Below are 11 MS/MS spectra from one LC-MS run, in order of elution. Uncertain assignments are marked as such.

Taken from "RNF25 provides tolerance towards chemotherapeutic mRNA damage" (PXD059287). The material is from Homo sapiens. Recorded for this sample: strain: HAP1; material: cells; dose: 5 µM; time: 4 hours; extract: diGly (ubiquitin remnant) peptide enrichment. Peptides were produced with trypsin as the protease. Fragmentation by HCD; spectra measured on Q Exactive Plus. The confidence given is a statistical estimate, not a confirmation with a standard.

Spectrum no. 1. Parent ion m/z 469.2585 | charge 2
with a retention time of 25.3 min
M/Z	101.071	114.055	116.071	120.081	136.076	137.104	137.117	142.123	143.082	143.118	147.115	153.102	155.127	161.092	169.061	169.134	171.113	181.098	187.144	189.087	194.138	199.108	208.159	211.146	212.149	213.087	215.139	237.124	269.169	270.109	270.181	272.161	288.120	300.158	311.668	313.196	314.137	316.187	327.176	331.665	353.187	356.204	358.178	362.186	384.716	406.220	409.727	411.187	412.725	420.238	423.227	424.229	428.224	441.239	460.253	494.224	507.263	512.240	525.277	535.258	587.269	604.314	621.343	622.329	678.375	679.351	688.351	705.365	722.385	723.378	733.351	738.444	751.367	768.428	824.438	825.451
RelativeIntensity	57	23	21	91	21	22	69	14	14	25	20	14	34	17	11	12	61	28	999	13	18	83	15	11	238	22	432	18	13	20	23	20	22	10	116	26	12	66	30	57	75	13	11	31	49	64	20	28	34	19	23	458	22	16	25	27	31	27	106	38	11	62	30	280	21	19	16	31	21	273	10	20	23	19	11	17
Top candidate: TLTPTPDGK(+8)
Match probability: 0.99
Modifications: a heavy SILAC label on K9; Matched intensity: 77%; Cleavages seen: 7 of 8; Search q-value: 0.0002; Protein's organism: Homo sapiens
Peak assignments:
- 137.117: y1-H2O
- 155.127: y1
- 171.113: int(TP-CO)
- 181.098: int(TP-H2O)
- 187.144: a2
- 194.138: y2-H2O
- 199.108: int(TP)
- 212.149: y2
- 213.087: int(PD)
- 215.139: b2
- 270.109: int(PDG)
- 300.158: int(TPT)
- 311.668: y6++
- 314.137: int(TPD)
- 316.187: b3
- 327.176: y3
- 353.187: y7-H2O++
- 406.220: y4-H2O
- 409.727: y8-H2O++
- 411.187: int(PTPD)
- 424.229: y4
- 460.253: p-H2O++
- 507.263: y5-H2O
- 525.277: y5
- 604.314: y6-H2O
- 622.329: y6
- 705.365: y7-H2O
- 723.378: y7

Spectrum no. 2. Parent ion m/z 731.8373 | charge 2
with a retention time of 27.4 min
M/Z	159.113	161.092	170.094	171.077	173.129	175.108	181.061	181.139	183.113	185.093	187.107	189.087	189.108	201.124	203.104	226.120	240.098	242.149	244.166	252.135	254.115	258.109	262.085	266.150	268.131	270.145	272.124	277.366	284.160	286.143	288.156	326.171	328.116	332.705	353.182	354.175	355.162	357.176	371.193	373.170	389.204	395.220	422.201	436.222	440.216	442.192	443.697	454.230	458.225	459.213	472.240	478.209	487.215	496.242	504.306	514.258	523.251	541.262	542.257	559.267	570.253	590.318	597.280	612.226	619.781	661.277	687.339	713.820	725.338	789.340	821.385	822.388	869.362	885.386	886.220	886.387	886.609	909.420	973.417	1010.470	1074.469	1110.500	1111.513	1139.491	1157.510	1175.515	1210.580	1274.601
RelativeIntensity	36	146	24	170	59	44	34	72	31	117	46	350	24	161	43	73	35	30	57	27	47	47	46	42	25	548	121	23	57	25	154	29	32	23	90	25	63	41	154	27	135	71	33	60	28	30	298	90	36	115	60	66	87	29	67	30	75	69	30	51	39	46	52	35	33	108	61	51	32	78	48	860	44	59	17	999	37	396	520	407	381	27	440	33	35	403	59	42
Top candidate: TSVTTSPQSDM(ox)MR(+6)
Match probability: 0.55
Not ruled out: TSVTTSPQSDMM(ox)R(+6) (confidence 0.45)
Positional isomers that this scan does not fully resolve.
Protein's organism: Homo sapiens
Peak assignments (first sequence):
- 159.113: int(SV-CO)
- 161.092: a2
- 171.077: b2-H2O
- 173.129: int(VT-CO)
- 175.108: int(TT-CO)
- 181.139: y1
- 183.113: int(VT-H2O)
- 185.093: int(SP)
- 187.107: int(SV)
- 189.087: b2
- 201.124: int(VT)
- 203.104: int(TT)
- 226.120: int(PQ)
- 270.145: b3-H2O
- 288.156: b3
- 371.193: b4-H2O
- 389.204: b4
- 395.220: y3-CH4SO
- 442.192: y3-NH3
- 443.697: y7++
- 459.213: y3
- 472.240: b5-H2O
- 478.209: y8-H2O++
- 487.215: y8++
- 559.267: b6-H2O
- 597.280: y5-CH4SO
- 661.277: y5
- 725.338: y6-CH4SO
- 789.340: y6
- 822.388: y7-CH4SO
- 869.362: y7-NH3
- 886.387: y7
- 909.420: y8-CH4SO
- 973.417: y8
- 1010.470: y9-CH4SO
- 1074.469: y9
- 1111.513: y10-CH4SO
- 1157.510: y10-H2O
- 1175.515: y10
- 1210.580: y11-CH4SO

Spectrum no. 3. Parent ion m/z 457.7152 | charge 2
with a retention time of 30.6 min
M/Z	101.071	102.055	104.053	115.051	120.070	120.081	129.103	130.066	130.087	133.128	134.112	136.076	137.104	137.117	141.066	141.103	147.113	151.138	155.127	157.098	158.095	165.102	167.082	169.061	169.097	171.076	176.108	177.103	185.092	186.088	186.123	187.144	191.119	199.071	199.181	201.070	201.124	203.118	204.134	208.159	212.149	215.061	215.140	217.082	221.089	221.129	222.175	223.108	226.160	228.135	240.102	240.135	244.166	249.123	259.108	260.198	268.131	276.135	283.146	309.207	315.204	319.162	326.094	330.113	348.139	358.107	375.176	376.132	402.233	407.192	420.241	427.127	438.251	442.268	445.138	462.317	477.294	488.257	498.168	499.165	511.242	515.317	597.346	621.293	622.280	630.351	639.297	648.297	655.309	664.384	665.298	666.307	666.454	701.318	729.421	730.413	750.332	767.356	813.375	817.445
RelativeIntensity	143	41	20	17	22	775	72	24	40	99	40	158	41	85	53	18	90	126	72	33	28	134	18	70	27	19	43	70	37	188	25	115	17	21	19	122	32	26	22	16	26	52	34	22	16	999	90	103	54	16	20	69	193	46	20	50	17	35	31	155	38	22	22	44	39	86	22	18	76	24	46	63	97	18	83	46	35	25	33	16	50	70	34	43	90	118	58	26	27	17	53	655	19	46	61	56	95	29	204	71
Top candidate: TFC[+125.0477]ESAK[+4.0251]
Match probability: 0.90
Protein's organism: Homo sapiens
Peak assignments:
- 102.055: immonium E
- 120.081: immonium F
- 133.128: y1-H2O
- 134.112: y1-NH3
- 151.138: y1
- 199.071: int(ES-H2O)
- 217.082: int(ES)
- 221.129: a2
- 222.175: y2
- 249.123: b2
- 309.207: y3
- 330.113: int(C[+125.0477]E-CO)
- 348.139: int(FC[+125.0477]-CO)
- 358.107: int(C[+125.0477]E)
- 376.132: int(FC[+125.0477])
- 407.192: y6++
- 420.241: y4-H2O
- 427.127: int(C[+125.0477]ES-H2O)
- 438.251: y4
- 445.138: int(C[+125.0477]ES)
- 648.297: y5-H2O
- 666.307: y5
- 813.375: y6

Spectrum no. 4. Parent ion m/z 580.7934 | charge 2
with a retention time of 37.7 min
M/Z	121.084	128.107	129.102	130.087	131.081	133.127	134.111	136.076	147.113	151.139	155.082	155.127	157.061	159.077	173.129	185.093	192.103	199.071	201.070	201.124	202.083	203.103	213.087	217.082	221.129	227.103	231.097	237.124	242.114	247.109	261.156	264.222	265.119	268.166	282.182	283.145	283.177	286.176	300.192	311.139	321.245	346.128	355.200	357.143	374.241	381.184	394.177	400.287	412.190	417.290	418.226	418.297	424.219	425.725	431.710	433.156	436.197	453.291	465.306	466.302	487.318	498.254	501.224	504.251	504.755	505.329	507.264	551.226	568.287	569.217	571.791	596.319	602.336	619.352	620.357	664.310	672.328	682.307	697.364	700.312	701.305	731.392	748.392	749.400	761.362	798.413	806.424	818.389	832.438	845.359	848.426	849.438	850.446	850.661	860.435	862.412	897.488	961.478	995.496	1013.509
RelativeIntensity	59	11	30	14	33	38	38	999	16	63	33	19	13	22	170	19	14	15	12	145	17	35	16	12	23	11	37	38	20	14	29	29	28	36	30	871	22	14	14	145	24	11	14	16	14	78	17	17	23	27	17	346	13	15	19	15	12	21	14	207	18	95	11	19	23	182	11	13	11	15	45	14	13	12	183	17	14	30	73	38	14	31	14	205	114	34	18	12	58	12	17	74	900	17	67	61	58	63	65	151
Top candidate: FYTEDSPGLK(+4)
Match probability: 0.99
Modifications: a SILAC label on K10; Matched intensity: 71%; Cleavages seen: 9 of 9; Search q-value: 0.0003; Protein's organism: Homo sapiens
Peak assignments:
- 133.127: y1-H2O
- 134.111: y1-NH3
- 136.076: immonium Y
- 151.139: y1
- 155.082: int(PG)
- 185.093: int(SP)
- 203.103: int(TE-CO)
- 213.087: int(TE-H2O)
- 231.097: int(TE)
- 237.124: int(YT-CO)
- 242.114: int(SPG)
- 247.109: int(YT-H2O)
- 264.222: y2
- 265.119: int(YT)
- 268.166: int(PGL)
- 283.145: a2
- 311.139: b2
- 321.245: y3
- 346.128: int(TED)
- 355.200: int(SPGL)
- 357.143: int(DSPG)
- 394.177: b3-H2O
- 400.287: y4-H2O
- 412.190: b3
- 418.297: y4
- 425.725: y8++
- 433.156: int(TEDS)
- 487.318: y5-H2O
- 498.254: y9-H2O++
- 505.329: y5
- 507.264: y9++
- 571.791: p-H2O++
- 620.357: y6
- 731.392: y7-H2O
- 749.400: y7
- 832.438: y8-H2O
- 850.446: y8
- 995.496: y9-H2O
- 1013.509: y9

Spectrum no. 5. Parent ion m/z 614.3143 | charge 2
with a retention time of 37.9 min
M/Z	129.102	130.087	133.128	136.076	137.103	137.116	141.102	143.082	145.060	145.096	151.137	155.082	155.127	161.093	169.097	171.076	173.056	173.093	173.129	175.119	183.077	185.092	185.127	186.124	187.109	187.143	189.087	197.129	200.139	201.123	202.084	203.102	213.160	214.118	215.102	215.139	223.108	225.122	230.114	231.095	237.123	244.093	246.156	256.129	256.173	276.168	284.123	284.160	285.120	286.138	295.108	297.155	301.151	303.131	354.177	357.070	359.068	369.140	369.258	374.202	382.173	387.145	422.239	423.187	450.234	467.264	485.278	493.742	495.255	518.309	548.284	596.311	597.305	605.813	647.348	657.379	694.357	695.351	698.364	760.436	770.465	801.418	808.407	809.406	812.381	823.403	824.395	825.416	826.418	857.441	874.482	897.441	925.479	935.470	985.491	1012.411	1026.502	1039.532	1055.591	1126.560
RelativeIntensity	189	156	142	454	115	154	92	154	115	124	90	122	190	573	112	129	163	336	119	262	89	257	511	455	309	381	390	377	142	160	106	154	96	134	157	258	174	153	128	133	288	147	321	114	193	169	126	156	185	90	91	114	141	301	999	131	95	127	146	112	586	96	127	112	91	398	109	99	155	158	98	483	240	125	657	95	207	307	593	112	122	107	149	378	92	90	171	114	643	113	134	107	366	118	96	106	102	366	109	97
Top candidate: TSNVQTC[+125.0477]LTK[+8.0142]
Match probability: 0.90
Protein's organism: Homo sapiens
Peak assignments:
- 137.116: y1-H2O
- 155.127: y1
- 161.093: a2
- 171.076: b2-H2O
- 189.087: b2
- 256.173: y2
- 285.120: b3-H2O
- 301.151: int(SNV)
- 303.131: b3
- 369.258: y3
- 597.305: y4
- 698.364: y5
- 808.407: y6-H2O
- 809.406: y6-NH3
- 826.418: y6
- 925.479: y7
- 1039.532: y8
- 1126.560: y9

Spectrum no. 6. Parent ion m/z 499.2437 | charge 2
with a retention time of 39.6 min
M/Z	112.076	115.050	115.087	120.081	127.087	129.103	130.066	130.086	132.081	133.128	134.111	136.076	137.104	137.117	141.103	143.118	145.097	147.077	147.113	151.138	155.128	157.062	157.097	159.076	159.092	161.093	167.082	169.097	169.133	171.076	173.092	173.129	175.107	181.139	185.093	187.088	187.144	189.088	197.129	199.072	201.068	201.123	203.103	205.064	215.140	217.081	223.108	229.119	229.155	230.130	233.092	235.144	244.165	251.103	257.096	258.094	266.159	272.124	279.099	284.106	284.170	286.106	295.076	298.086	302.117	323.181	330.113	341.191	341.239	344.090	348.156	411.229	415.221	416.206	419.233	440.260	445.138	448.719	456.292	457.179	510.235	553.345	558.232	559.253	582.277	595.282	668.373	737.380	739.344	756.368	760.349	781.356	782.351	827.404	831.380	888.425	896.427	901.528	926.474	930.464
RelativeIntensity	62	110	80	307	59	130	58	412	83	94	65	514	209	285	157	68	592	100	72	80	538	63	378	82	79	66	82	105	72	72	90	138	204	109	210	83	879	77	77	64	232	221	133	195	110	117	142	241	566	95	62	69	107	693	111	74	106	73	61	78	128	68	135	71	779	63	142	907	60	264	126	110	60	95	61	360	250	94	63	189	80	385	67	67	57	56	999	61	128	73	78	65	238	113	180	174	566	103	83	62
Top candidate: TC[+125.0477]DLVGEK[+8.0142]
Match probability: 0.90
Protein's organism: Homo sapiens
Peak assignments:
- 137.117: y1-H2O
- 155.128: y1
- 266.159: y2-H2O
- 284.170: y2
- 302.117: a2
- 323.181: y3-H2O
- 330.113: b2
- 341.191: y3
- 440.260: y4
- 445.138: b3
- 448.719: y7++
- 457.179: int(C[+125.0477]DL)
- 553.345: y5
- 668.373: y6
- 896.427: y7

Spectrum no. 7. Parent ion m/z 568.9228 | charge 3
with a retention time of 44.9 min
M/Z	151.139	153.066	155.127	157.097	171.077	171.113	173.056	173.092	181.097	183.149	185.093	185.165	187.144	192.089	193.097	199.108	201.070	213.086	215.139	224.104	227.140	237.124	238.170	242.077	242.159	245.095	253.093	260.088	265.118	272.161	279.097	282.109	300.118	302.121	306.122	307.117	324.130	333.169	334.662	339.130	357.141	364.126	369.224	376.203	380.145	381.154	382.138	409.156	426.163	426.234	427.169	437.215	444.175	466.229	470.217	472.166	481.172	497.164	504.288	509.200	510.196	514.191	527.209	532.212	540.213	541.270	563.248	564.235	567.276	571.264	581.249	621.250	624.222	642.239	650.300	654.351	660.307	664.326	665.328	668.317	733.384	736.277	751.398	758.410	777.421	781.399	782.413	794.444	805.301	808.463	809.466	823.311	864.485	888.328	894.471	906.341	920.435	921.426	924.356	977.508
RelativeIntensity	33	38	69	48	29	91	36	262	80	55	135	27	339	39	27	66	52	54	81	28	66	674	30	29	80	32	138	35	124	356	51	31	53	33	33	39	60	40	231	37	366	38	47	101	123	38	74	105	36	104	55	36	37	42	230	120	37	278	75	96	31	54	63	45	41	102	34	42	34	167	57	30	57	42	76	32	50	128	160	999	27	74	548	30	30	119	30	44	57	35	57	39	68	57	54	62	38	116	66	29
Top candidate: TYDPSGDSTLPTC[+125.0477]SK[+8.0142]
Match probability: 0.90
Protein's organism: Homo sapiens
Peak assignments:
- 155.127: y1
- 237.124: a2
- 242.077: int(SGD-H2O)
- 242.159: y2
- 260.088: int(SGD)
- 265.118: b2
- 282.109: int(DPS-H2O)
- 300.118: int(DPS)
- 334.662: y5++
- 357.141: int(DPSG)
- 380.145: b3
- 444.175: int(PSGDS)
- 470.217: y3
- 563.248: p-NH3+++
- 564.235: b5
- 571.264: y4
- 621.250: b6
- 650.300: y5-H2O
- 668.317: y5
- 736.277: b7
- 781.399: y6
- 805.301: b8-H2O
- 823.311: b8
- 906.341: b9-H2O
- 924.356: b9

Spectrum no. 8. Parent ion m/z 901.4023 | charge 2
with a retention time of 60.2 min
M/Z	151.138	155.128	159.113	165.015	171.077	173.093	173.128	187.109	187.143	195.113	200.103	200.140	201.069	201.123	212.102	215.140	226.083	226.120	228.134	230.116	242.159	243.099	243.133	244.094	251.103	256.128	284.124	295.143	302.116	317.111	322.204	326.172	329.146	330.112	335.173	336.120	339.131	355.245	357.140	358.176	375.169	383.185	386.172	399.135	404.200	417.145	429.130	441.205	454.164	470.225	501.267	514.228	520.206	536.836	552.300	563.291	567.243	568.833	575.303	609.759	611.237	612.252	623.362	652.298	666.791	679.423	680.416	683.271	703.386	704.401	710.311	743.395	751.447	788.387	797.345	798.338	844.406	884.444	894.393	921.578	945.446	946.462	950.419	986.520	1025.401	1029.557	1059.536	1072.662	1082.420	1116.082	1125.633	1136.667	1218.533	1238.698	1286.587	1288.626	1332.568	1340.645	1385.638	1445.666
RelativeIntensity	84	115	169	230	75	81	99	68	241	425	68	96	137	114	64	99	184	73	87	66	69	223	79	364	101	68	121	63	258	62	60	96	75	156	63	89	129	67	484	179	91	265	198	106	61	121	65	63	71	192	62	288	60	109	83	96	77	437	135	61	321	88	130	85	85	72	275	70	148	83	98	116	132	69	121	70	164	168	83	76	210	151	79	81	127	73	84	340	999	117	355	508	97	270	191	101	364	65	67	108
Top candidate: TC[+125.0477]SVC[+125.0477]ITEYTEGNK[+4.0251]
Match probability: 0.75
Peak assignments:
- 151.138: y1
- 302.116: a2
- 322.204: y3
- 330.112: b2
- 399.135: b3-H2O
- 417.145: b3
- 552.300: y5
- 844.406: y7
- 945.446: y8
- 1286.587: y10
- 1385.638: y11

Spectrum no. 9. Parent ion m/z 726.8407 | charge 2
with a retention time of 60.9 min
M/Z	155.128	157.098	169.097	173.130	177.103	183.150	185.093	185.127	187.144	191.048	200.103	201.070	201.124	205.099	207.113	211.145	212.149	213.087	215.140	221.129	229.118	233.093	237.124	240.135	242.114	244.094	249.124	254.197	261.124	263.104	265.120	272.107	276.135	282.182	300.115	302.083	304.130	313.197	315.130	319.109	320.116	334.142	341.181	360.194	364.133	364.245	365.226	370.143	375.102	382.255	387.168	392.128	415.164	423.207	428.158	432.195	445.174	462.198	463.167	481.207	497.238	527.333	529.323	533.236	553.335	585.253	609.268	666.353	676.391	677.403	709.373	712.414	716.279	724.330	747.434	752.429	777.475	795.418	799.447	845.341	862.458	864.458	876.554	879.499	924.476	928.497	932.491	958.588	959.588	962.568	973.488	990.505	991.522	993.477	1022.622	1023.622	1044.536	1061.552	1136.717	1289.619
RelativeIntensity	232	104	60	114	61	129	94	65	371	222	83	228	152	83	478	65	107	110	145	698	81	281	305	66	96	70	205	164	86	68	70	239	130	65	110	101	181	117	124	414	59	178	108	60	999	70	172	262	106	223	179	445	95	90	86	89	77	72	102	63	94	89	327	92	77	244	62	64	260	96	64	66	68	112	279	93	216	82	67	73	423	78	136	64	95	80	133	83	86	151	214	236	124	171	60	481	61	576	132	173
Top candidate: YC[+125.0477]AQDAFFQVK[+8.0142]
Match probability: 0.90
Protein's organism: Homo sapiens
Peak assignments:
- 155.128: y1
- 254.197: y2
- 315.130: int(AQD)
- 334.142: int(DAF)
- 364.133: a2
- 364.245: y3-H2O
- 365.226: y3-NH3
- 382.255: y3
- 392.128: b2
- 423.207: int(FFQ)
- 428.158: int(C[+125.0477]AQ)
- 462.198: int(QDAF)
- 463.167: b3
- 481.207: int(DAFF)
- 529.323: y4
- 676.391: y5
- 747.434: y6
- 862.458: y7
- 973.488: y8-NH3
- 990.505: y8
- 1044.536: y9-NH3
- 1061.552: y9
- 1289.619: y10

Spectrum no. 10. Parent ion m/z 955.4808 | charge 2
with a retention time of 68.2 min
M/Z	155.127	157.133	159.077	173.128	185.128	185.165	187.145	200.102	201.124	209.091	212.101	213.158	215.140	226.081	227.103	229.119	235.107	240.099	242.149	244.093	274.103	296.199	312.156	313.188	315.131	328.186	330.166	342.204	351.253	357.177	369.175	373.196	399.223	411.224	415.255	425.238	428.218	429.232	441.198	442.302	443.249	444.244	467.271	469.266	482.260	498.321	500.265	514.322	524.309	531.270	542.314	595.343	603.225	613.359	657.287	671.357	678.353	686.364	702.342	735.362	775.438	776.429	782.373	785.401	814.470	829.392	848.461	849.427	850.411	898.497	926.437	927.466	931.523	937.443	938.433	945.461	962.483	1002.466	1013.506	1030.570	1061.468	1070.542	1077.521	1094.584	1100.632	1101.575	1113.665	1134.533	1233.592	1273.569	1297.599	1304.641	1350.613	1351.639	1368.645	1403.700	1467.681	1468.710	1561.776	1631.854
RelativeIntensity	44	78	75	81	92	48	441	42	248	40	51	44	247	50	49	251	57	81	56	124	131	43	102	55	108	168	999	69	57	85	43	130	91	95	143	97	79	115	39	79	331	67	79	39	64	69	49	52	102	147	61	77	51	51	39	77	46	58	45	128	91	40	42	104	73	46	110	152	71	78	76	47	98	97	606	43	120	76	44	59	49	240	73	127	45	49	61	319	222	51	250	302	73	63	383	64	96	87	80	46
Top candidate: TIDLVAYGDINGFSAM(ox)AK(+8)
Match probability: 0.99
Modifications: oxidation on M16 and a heavy SILAC label on K18; Matched intensity: 52%; Cleavages seen: 13 of 17; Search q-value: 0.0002; Protein's organism: Homo sapiens
Peak assignments:
- 155.127: y1
- 187.145: a2
- 215.140: b2
- 312.156: b3-H2O
- 328.186: int(DLV)
- 330.166: b3
- 342.204: int(IDL)
- 373.196: y3
- 399.223: int(DLVA)
- 415.255: a4
- 425.238: b4-H2O
- 443.249: b4
- 444.244: y4
- 467.271: y5-CH4SO
- 514.322: a5
- 524.309: b5-H2O
- 531.270: y5
- 542.314: b5
- 595.343: b6-H2O
- 613.359: b6
- 671.357: y7-CH4SO
- 735.362: y7
- 776.429: b7
- 782.373: y15-NH3++
- 785.401: y8-CH4SO
- 945.461: y9-NH3
- 962.483: y9
- 1070.542: y11-CH4SO
- 1077.521: y10
- 1134.533: y11
- 1297.599: y12
- 1304.641: y13-CH4SO
- 1350.613: y13-H2O
- 1368.645: y13
- 1403.700: y14-CH4SO
- 1467.681: y14

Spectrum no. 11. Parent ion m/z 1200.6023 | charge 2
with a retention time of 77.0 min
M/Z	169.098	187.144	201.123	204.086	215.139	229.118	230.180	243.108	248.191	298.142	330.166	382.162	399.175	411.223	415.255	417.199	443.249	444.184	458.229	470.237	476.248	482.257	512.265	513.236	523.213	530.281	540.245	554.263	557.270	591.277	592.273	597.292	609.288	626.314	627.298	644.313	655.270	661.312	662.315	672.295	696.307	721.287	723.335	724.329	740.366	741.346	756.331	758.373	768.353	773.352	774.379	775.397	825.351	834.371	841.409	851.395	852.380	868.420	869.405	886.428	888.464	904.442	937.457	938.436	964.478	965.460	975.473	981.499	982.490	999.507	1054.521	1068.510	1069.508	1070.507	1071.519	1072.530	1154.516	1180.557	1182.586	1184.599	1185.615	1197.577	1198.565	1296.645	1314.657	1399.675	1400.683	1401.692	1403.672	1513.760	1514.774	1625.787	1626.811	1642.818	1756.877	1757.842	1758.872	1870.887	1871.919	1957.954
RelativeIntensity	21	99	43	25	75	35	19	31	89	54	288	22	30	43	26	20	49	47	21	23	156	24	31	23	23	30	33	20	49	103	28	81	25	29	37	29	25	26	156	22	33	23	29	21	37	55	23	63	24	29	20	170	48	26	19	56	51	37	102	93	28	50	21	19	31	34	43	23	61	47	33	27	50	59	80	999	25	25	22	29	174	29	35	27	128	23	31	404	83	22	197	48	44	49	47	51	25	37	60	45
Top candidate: TLDLSNNQLSEIPAELADC[+125.0477]PK[+4.0251]
Match probability: 0.90
Protein's organism: Homo sapiens
Peak assignments:
- 169.098: int(PA)
- 187.144: a2
- 201.123: int(LS)
- 215.139: b2
- 229.118: int(LD)
- 230.180: y2-H2O
- 243.108: int(NQ)
- 248.191: y2
- 298.142: int(PAE)
- 330.166: b3
- 411.223: int(EIPA)
- 415.255: a4
- 443.249: b4
- 444.184: int(SNNQ)
- 470.237: int(NNQL)
- 476.248: y3
- 512.265: b5-H2O
- 530.281: b5
- 591.277: y4
- 597.292: int(PAELAD)
- 626.314: b6-H2O
- 627.298: b6-NH3
- 662.315: y5
- 740.366: b7-H2O
- 741.346: b7-NH3
- 758.373: b7
- 775.397: y6
- 868.420: b8-H2O
- 869.405: b8-NH3
- 886.428: b8
- 904.442: y7
- 975.473: y8
- 981.499: b9-H2O
- 982.490: b9-NH3
- 999.507: b9
- 1054.521: y9-H2O
- 1069.508: b10-NH3
- 1070.507: b10-NH3 iso1
- 1072.530: y9
- 1185.615: y10
- 1197.577: b11-H2O
- 1198.565: b11-NH3
- 1296.645: y11-H2O
- 1314.657: y11
- 1401.692: y12
- 1514.774: y13
- 1625.787: b15
- 1642.818: y14
- 1756.877: y15
- 1957.954: y17